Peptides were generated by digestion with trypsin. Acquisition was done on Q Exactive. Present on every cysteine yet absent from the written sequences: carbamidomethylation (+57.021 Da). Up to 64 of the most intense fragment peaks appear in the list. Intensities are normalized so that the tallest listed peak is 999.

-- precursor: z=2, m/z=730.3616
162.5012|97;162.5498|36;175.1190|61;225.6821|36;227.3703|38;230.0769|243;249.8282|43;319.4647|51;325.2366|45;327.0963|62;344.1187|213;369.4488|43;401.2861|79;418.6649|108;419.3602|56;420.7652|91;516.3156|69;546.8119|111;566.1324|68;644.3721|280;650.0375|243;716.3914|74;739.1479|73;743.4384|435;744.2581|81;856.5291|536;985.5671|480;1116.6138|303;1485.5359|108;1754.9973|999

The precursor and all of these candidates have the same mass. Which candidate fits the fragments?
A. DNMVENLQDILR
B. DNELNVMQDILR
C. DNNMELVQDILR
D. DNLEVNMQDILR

Candidate C, DNNMELVQDILR. Tally of matched b and y ions: 5 for A, 5 for B, 10 for C and 5 for D.

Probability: 99%
Peaks accounted for:
y1 175.1190
y3 401.2861
y4 516.3156
y5 644.3721
y6 743.4384
y7 856.5291
y8 985.5671
y9 1116.6138
b2 230.0769
b3 344.1187
b3-NH3 327.0963